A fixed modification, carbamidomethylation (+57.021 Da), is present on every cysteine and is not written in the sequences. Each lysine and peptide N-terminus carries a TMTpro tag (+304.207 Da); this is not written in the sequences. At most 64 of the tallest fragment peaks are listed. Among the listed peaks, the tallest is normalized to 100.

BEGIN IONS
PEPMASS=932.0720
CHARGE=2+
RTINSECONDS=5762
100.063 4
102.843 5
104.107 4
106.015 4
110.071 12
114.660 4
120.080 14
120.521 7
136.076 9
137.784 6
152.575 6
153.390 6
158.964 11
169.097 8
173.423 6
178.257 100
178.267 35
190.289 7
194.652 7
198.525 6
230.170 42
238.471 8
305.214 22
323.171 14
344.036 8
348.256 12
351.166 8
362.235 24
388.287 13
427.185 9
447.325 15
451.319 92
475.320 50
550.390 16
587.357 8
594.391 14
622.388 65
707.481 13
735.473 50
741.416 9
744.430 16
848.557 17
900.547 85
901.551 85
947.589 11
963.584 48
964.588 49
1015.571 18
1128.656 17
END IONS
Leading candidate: GLFIIDPN(-17.03)GVVK
Assignment confidence: 0.35
Observed mass: 1862.129 Da
Annotation:
* 451.319 = y1
* 901.551 = y6 M+1
* 900.547 = y6
* 622.388 = b3
* 735.473 = b4
* 475.320 = b2
* 964.588 = b6 M+1
* 963.584 = b6
* 362.235 = b1
* 305.214 = cleaved tag
* 1015.571 = y7
* 848.557 = b5
* 1128.656 = y8
* 550.390 = y2
* 447.325 = a2
* 594.391 = a3
* 120.080 = imm. F
* 707.481 = a4
* 351.166 = internal-PN(-17.03)GV

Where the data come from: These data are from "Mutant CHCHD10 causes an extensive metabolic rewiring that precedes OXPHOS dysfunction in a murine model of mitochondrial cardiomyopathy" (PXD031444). Sample species: Mus musculus. Sample conditions: material: heart. The proteins underwent trypsin digestion. Instrument: Orbitrap Fusion Lumos (fragmentation by HCD).